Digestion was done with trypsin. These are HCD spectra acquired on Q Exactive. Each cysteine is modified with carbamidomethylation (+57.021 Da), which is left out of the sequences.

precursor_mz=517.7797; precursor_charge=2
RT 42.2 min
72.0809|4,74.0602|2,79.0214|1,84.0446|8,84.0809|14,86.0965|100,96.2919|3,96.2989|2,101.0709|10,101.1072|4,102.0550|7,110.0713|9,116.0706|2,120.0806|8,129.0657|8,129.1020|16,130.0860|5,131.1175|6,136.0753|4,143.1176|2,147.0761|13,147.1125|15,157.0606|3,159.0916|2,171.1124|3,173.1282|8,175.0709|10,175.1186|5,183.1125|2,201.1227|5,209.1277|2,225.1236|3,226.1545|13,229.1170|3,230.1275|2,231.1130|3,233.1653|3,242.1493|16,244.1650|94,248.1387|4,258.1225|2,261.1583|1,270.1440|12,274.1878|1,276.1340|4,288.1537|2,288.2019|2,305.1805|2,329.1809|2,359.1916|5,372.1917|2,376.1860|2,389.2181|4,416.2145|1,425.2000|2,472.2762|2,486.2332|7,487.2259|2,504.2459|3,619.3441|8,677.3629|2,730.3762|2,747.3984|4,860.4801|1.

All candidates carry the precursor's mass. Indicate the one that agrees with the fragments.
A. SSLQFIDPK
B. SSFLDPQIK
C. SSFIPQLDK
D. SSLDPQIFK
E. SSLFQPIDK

A, that is, SSLQFIDPK. Totals of matched b and y ions: 10 for A, 3 for B, 3 for C, 5 for D and 6 for E.

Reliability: confident, 99%
Assigned peaks: 147.1125 [y1 +K], 244.1650 [y2 +P], 359.1916 [y3 +D], 472.2762 [y4 +I], 619.3441 [y5 +F], 747.3984 [y6 +Q], 860.4801 [y7 +L], 175.0709 [b2 +SS], 288.1537 [b3 +L], 416.2145 [b4 +Q], 129.1020 [y1-H2O], 130.0860 [y1-NH3], 226.1545 [y2-H2O], 730.3762 [y6-NH3], 157.0606 [b2-H2O], 270.1440 [b3-H2O], 147.0761 [a2], 173.1282 [int SL-CO], 183.1125 [int SL-H2O], 201.1227 [int SL], 229.1170 [int ID], 233.1653 [int FI-CO], 242.1493 [int LQ], 248.1387 [int QF-CO], 261.1583 [int FI], 276.1340 [int QF], 329.1809 [int SLQ], 376.1860 [int FID], 389.2181 [int LQF], 504.2459 [int QFID], 84.0446 [Q-NH3 immonium], 84.0809 [K-NH3 immonium], 86.0965 [L/I immonium], 101.0709 [Q immonium], 101.1072 [K immonium], 120.0806 [F immonium]